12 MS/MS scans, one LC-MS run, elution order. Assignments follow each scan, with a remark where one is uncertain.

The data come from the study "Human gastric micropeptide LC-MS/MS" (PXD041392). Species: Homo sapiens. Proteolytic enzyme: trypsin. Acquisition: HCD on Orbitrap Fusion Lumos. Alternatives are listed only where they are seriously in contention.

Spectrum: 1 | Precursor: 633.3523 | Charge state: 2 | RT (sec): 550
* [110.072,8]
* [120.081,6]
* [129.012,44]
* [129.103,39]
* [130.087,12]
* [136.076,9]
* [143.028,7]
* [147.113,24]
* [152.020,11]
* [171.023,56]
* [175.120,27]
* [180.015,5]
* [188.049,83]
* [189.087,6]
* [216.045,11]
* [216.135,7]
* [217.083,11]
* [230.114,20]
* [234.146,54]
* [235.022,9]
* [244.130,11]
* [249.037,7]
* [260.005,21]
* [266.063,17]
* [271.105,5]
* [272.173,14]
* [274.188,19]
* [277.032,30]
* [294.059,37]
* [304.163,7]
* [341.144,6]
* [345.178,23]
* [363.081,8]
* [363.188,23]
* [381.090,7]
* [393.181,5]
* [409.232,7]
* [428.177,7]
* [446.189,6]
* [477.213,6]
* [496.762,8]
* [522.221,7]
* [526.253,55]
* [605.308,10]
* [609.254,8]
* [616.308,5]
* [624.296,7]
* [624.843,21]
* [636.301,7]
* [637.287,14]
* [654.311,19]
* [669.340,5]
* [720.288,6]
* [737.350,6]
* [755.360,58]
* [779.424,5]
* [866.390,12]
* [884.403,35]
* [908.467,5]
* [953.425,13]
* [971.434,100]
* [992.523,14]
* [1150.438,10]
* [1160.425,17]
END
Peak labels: none
Sequences that fit: no confident match

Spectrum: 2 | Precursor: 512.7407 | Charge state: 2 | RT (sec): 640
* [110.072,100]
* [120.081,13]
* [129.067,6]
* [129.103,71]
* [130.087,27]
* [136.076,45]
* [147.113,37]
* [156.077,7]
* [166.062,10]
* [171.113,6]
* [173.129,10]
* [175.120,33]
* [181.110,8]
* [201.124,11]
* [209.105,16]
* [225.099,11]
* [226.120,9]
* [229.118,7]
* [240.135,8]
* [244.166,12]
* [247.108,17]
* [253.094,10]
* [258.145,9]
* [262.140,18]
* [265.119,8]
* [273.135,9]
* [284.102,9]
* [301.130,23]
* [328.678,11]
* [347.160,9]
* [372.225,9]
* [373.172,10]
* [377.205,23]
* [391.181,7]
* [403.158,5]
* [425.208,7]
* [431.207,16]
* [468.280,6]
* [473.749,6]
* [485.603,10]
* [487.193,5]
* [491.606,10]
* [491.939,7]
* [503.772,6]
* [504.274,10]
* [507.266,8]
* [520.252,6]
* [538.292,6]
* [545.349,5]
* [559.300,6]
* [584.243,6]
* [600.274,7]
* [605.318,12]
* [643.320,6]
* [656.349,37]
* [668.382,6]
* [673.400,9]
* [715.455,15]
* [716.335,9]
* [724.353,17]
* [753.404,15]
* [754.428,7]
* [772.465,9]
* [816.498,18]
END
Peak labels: y_1 at 147.113, y_2 at 262.140, y_3 at 425.208, y_4 at 538.292, y_6 at 724.353, y_7²⁺ at 431.207, b_2 at 301.130, b_4 at 487.193, b_5 at 600.274, y_1-H2O at 129.103, y_1-NH3 at 130.087, b_6-H2O²⁺ at 373.172, a_2 at 273.135, Imm-H at 110.072, Imm-Y at 136.076
Sequences that fit:
1. YHADIYDK, 0.99

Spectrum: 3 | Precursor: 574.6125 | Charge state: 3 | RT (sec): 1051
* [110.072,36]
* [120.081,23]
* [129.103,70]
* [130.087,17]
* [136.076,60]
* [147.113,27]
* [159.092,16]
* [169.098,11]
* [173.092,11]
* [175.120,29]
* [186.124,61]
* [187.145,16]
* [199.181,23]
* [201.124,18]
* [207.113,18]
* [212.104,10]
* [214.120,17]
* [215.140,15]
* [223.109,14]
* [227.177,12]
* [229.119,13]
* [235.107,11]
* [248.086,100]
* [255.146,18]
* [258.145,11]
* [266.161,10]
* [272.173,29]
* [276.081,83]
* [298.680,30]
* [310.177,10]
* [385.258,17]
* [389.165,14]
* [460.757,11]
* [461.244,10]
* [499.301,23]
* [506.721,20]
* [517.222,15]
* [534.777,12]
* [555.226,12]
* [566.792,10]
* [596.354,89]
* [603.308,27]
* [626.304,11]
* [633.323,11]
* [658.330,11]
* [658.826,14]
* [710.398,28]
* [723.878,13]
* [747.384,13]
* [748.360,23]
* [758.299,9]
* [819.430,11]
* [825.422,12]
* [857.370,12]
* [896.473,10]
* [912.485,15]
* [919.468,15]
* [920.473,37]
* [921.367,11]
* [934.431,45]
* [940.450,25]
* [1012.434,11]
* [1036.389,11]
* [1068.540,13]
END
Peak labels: none
Sequences that fit: unknown

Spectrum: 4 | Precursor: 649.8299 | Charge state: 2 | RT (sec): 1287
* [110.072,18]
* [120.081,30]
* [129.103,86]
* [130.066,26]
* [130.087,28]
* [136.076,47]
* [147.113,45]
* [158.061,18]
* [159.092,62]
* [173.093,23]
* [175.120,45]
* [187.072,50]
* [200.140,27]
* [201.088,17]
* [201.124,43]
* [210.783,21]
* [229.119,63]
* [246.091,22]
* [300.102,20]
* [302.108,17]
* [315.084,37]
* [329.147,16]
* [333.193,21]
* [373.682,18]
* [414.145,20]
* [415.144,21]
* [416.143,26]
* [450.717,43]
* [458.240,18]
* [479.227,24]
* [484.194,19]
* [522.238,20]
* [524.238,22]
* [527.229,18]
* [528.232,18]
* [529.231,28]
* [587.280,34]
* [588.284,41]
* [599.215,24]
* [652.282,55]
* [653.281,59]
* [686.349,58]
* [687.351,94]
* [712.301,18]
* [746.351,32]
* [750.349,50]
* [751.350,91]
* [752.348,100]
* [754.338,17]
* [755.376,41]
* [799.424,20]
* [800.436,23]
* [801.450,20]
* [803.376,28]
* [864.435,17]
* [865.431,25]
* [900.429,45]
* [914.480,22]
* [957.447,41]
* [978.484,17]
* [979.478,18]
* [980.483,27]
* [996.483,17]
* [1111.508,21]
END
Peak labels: y_1 at 147.113, y_8 at 746.351, y_8²⁺ at 373.682, y_9 at 803.376, y_10 at 900.429, y_10²⁺ at 450.717, y_11 at 957.447, y_11²⁺ at 479.227, b_2 at 229.119, y_1-H2O at 129.103, y_1-NH3 at 130.087, y_2-H2O at 200.140, a_2 at 201.124
Sequences that fit:
1. VELGPGPGGDMAAK, 0.90

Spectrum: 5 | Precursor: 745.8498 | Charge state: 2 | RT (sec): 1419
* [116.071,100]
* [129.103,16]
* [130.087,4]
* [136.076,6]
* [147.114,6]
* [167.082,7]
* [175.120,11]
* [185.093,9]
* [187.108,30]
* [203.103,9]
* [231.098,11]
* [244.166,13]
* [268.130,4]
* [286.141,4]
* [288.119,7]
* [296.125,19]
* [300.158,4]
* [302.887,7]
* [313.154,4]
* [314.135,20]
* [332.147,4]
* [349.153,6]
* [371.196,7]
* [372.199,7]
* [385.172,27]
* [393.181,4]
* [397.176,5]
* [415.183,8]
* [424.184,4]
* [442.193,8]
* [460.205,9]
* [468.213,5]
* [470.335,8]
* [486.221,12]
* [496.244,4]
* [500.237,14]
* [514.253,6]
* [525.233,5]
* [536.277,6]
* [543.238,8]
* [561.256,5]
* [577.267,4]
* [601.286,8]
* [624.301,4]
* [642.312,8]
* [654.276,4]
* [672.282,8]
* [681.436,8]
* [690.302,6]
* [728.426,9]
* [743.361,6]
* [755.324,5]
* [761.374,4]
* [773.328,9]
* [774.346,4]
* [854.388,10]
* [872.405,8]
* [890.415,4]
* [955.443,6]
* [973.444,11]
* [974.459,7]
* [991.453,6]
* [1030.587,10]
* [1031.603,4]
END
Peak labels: y_1 at 116.071, y_2 at 187.108, y_5 at 500.237, y_6 at 601.286, b_2 at 231.098, b_3 at 332.147, b_5 at 460.205, b_6 at 561.256, b_7 at 690.302, b_9 at 890.415, b_10 at 991.453, y_4-H2O at 385.172, b_3-H2O at 314.135, b_5-H2O at 442.193, b_6-H2O at 543.238, b_7-H2O at 672.282, b_8-H2O at 773.328, b_9-H2O at 872.405, b_10-H2O at 973.444, a_2 at 203.103, int. PS-H2O at 167.082, int. PS at 185.093, int. TPS-H2O at 268.130, int. TPS at 286.141, int. ETG at 288.119, int. TPSE at 415.183
Sequences that fit:
1. TETGATETVTPSEAP, 0.99

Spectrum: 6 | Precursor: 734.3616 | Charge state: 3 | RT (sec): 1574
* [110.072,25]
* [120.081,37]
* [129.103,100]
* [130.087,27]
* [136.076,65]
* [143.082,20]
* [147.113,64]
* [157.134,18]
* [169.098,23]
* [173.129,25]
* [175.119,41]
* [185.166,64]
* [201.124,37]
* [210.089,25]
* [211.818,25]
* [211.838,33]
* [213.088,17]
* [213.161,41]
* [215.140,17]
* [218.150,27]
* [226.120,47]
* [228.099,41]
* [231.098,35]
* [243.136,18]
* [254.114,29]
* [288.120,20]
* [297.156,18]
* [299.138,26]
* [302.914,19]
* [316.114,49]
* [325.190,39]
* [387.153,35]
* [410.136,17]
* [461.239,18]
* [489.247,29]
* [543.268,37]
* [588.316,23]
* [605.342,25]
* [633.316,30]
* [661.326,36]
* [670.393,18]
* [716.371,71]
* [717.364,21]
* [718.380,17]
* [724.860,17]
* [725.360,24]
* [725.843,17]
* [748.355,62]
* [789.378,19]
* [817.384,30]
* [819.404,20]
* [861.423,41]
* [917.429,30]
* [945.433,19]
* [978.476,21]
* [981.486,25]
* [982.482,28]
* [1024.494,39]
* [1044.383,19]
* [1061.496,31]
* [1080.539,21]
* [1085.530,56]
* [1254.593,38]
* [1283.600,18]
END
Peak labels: y_1 at 147.113, y_2 at 218.150, y_4 at 461.239, y_6 at 661.326, y_7 at 789.378, y_8 at 917.429, y_10 at 1085.530, y_10²⁺ at 543.268, y_19²⁺ at 978.476, y_1-H2O at 129.103, y_1-NH3 at 130.087, y_2-NH3 at 201.124, b_3-H2O at 228.099, b_4-H2O at 299.138, int. APQ at 297.156, int. PQV at 325.190
Sequences that fit:
1. GSTAPQVLSTSSPAQQAENEAK, 0.90

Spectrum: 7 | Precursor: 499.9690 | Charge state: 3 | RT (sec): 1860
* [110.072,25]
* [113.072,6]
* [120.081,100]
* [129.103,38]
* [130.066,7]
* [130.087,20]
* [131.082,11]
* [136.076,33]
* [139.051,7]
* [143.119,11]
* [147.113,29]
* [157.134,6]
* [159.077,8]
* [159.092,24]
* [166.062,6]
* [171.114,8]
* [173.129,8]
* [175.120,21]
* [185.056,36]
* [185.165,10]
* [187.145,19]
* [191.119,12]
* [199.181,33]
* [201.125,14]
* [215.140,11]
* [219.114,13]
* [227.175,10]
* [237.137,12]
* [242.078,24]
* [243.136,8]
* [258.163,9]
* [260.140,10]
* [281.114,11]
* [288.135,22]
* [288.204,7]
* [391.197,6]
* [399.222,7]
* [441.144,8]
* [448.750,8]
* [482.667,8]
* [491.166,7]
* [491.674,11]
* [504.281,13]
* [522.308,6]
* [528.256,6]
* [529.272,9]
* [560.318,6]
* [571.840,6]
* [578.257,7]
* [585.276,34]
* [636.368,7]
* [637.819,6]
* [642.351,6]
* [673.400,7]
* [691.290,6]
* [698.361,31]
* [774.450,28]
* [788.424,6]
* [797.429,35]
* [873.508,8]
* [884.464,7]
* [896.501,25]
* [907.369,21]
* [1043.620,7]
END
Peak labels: y_1 at 147.113, y_6 at 774.450, y_7 at 873.508, y_9 at 1043.620, y_9²⁺ at 522.308, y_10²⁺ at 571.840, y_11²⁺ at 636.368, b_2 at 227.175, y_1-H2O at 129.103, y_1-NH3 at 130.087, a_2 at 199.181
Sequences that fit:
1. LLEVGIVKEEQLK, 0.99

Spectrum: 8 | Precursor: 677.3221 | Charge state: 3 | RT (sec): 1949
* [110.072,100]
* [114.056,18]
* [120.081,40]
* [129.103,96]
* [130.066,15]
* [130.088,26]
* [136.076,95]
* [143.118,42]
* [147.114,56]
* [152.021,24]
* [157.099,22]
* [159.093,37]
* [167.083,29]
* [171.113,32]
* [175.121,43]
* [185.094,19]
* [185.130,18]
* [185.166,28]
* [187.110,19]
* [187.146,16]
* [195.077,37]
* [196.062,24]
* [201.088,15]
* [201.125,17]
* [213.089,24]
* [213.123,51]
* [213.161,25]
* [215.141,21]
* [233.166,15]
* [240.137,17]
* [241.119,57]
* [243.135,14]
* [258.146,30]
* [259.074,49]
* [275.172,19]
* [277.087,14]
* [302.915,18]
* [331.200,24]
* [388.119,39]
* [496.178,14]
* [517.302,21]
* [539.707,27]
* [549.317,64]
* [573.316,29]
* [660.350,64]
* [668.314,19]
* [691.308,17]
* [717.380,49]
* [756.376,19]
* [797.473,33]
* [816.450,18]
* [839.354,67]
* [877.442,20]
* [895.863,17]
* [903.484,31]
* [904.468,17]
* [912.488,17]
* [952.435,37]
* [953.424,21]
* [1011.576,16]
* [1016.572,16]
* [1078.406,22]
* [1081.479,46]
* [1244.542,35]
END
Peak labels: y_1 at 147.114, y_2 at 275.172, y_4 at 517.302, y_6 at 717.380, y_7 at 816.450, y_8 at 903.484, y_9 at 1016.572, y_13²⁺ at 756.376, y_15²⁺ at 877.442, b_2 at 277.087, y_1-H2O at 129.103, y_1-NH3 at 130.088, y_2-NH3 at 258.146, b_2-CH4SO at 213.089, b_2-H2O at 259.074, b_3-H2O at 388.119, int. N[Deamidated]DHQ at 496.178, Imm-H at 110.072
Sequences that fit:
1. EM[Oxidation]EIN[Deamidated]DHQLSVAELEQK, 0.85
2. EM[Oxidation]EINDHQ[Deamidated]LSVAELEQK, 0.10

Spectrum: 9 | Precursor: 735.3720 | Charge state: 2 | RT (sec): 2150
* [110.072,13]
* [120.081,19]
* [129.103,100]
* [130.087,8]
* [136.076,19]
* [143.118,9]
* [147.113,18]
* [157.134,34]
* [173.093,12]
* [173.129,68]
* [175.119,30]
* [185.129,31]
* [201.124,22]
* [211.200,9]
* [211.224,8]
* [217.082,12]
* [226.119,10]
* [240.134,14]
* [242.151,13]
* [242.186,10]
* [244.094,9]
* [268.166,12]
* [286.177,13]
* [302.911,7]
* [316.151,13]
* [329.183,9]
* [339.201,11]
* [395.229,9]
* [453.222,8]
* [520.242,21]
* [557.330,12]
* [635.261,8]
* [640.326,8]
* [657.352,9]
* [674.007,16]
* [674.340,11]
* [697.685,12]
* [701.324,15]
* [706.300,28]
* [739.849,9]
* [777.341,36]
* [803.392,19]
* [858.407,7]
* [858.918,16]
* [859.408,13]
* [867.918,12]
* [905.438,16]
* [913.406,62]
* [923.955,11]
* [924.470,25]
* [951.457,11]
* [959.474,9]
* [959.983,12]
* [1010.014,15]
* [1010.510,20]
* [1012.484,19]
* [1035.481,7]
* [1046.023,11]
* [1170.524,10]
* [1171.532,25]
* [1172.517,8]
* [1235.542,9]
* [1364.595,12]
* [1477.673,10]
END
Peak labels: y_1 at 175.119, y_5 at 701.324, y_7 at 913.406, b_2 at 217.082, b_5 at 557.330, Imm-F at 120.081, Imm-Y at 136.076
Sequences that fit:
1. TDIKVPDFSEYR, 0.80

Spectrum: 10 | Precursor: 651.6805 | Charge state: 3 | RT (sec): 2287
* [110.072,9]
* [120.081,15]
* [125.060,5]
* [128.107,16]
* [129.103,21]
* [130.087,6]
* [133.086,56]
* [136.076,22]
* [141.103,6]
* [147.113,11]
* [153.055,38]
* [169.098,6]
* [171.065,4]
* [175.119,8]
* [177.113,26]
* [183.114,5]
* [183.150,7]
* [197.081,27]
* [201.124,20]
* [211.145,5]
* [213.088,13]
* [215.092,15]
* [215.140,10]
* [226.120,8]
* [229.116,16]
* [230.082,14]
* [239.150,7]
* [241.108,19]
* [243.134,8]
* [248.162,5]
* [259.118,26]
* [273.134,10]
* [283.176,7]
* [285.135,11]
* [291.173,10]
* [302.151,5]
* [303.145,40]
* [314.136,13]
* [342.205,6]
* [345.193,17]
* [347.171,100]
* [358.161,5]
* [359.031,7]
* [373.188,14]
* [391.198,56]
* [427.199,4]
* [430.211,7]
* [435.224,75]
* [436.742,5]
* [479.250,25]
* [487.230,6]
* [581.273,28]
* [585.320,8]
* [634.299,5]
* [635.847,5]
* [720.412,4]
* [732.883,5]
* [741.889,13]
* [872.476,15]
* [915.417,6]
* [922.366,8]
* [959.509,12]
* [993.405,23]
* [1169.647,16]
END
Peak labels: y_1 at 147.113, y_7 at 872.476, y_7²⁺ at 436.742, y_8 at 959.509, y_10 at 1169.647, y_10²⁺ at 585.320, y_11²⁺ at 635.847, y_13²⁺ at 741.889, b_2 at 229.116, b_3 at 342.205, y_1-H2O at 129.103, y_1-NH3 at 130.087, y_13-H2O²⁺ at 732.883, a_2 at 201.124
Sequences that fit:
1. IDLEPDTPLSPEELKEK, 0.90

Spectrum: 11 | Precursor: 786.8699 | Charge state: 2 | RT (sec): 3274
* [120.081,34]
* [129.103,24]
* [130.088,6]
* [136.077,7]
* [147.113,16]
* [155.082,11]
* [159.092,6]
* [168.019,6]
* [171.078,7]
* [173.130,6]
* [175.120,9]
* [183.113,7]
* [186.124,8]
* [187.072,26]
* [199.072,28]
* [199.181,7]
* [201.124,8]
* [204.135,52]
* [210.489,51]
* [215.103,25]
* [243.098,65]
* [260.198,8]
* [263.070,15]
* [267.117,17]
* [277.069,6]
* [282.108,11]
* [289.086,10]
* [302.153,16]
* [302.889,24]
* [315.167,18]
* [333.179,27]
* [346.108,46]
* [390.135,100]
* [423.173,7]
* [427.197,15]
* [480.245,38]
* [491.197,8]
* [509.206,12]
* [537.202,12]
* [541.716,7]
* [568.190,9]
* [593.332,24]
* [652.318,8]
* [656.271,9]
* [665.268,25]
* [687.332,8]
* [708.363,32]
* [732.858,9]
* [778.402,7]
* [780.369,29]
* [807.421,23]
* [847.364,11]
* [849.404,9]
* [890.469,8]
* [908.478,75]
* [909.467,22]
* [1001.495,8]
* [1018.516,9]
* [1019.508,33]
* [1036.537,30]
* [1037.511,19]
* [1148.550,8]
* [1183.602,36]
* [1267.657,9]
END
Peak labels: y_1 at 147.113, y_2 at 204.135, y_3 at 333.179, y_4 at 480.245, y_5 at 593.332, y_6 at 708.363, y_7 at 807.421, y_8 at 908.478, y_9 at 1036.537, y_10 at 1183.602, b_2 at 243.098, b_3 at 390.135, b_4 at 537.202, b_5 at 665.268, y_1-H2O at 129.103, y_1-NH3 at 130.088, y_2-H2O at 186.124, y_3-H2O at 315.167, y_8-H2O at 890.469, y_9-H2O at 1018.516, y_9-NH3 at 1019.508, b_7-H2O at 847.364, a_2 at 215.103, a_4 at 509.206, int. TV-CO at 173.130, int. TV-H2O at 183.113, int. EG at 187.072, int. TV at 201.124, int. DM[Oxidation] at 263.070, int. M[Oxidation]FQ at 423.173, Imm-F at 120.081
Sequences that fit:
1. [Delta:H(2)C(2)]-TDM[Oxidation]FQTVDLFEGK, 0.90

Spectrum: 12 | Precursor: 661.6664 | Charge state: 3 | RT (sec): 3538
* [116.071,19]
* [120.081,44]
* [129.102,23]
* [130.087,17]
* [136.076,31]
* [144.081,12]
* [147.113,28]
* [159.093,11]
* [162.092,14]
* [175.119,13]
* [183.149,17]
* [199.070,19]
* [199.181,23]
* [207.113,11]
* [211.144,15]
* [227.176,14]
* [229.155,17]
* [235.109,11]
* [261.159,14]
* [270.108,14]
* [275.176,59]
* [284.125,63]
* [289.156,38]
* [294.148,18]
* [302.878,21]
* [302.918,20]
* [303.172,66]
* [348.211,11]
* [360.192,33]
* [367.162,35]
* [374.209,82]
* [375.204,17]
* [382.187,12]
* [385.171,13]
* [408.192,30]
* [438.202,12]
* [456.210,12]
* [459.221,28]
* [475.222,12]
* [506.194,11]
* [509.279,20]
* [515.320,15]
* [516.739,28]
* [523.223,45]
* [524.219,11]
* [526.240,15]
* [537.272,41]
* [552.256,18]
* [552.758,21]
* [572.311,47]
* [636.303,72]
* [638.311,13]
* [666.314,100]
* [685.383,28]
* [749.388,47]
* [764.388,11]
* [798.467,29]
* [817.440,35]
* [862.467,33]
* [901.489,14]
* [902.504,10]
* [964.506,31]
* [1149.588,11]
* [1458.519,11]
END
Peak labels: y_1 at 147.113, y_2 at 294.148, y_3 at 408.192, y_4 at 523.223, y_5 at 636.303, y_6 at 749.388, y_7 at 862.467, y_10 at 1149.588, b_2 at 303.172, b_3 at 374.209, b_4 at 537.272, b_5 at 666.314, y_1-H2O at 129.102, y_1-NH3 at 130.087, y_4-CH4SO at 459.221, y_4-NH3 at 506.194, a_2 at 275.176, a_4 at 509.279, int. LL-CO at 199.181, int. YA-CO at 207.113, int. LL at 227.176, int. YA at 235.109, int. PAD at 284.125, int. PADT at 385.171, int. PADTA at 456.210, Imm-Y at 136.076
Sequences that fit:
1. [Delta:H(2)C(2)]-LYAYEPADTALLLDNM[Oxidation]K, 0.90